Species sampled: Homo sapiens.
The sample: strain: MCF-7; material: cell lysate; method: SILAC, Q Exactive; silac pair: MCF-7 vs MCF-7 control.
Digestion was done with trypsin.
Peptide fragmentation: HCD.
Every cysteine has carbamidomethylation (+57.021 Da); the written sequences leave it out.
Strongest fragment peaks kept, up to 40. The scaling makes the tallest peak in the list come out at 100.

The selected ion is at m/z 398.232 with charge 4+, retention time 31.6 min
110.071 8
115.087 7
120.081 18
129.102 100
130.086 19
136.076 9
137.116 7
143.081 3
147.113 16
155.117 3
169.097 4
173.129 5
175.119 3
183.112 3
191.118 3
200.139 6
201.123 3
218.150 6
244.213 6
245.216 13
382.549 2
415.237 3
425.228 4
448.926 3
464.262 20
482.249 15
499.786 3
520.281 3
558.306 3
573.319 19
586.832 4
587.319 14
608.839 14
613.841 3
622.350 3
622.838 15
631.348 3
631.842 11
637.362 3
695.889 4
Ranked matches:
1. AKFAGRNFRNPLAK: 90%
PTMs: none
Molecular formula: C72H116N24O17
Monoisotopic mass: 1588.8950 Da
Intensity explained: 53%
Bond coverage: 5 of 13
Protein match: Alpha-enolase (ENO1, P06733)
Residues: 421-434
Protein's organism: Homo sapiens
Neutral mass: 1588.899 Da
Stretches of unproven order: A1-K2, G5-L12
Matched peaks:
129.102 → y1-H2O
464.262 → y12+++
130.086 → y1-NH3
120.081 → immonium F
147.113 → y1
200.139 → b2
218.150 → y2
695.889 → y12++
586.832 → y10++
622.350 → y11++
415.237 → y11+++
183.112 → b2-NH3
613.841 → y11-NH3++
201.123 → y2-NH3